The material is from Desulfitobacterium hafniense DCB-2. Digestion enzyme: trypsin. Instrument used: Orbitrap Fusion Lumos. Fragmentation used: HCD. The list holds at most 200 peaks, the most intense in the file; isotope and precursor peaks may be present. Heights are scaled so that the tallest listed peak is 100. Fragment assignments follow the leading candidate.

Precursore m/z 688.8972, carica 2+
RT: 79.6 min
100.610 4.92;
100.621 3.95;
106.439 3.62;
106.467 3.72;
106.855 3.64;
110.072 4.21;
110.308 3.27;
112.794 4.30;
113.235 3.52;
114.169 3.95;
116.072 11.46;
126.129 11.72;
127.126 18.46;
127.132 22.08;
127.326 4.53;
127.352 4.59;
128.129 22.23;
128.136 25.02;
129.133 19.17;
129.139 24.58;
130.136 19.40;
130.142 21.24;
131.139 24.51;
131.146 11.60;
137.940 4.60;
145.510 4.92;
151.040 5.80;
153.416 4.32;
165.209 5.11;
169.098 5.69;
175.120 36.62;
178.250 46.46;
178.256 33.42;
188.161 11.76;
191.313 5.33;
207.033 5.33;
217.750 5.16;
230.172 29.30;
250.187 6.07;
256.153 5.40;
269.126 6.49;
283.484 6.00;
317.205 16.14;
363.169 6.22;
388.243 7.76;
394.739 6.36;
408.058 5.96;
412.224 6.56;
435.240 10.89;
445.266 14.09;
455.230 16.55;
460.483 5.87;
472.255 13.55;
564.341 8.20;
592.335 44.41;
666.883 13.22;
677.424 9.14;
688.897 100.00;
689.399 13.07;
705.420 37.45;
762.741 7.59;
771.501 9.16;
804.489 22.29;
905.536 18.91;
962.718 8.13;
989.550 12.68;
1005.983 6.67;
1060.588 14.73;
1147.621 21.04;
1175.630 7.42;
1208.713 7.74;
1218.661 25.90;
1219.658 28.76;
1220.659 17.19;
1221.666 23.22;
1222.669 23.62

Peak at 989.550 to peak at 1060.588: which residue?
The distance between the peaks is 71.038, which fits the residue mass of alanine (A), 71.037.

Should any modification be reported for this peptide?
Yes, the following: a TMT 6/10/11-plex tag on the N-terminus.

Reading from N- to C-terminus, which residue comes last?
Arginine, written R.

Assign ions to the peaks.
175.120: y1 +R; 472.255: y4 +PAE; 989.550: y9; 1060.588: y10 +A; 317.205: b1 +[TMT6plex]-S; 388.243: b2 +A; 445.266: b3 +G; 592.335: b4 +F; 705.420: b5 +I; 804.489: b6 +V; 905.536: b7 +T; 455.230: y4-NH3; 564.341: a4; 677.424: a5; 688.897: p^2; 230.172: intact tag; 126.129: tag reporter; 127.126: tag reporter; 127.132: tag reporter; 128.129: tag reporter; 128.136: tag reporter; 129.133: tag reporter; 129.139: tag reporter; 130.136: tag reporter; 130.142: tag reporter; 131.139: tag reporter; 131.146: tag reporter; 689.399: p^2 13C

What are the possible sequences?
[TMT6plex]-SAGFIVTPAER, almost certain, 99%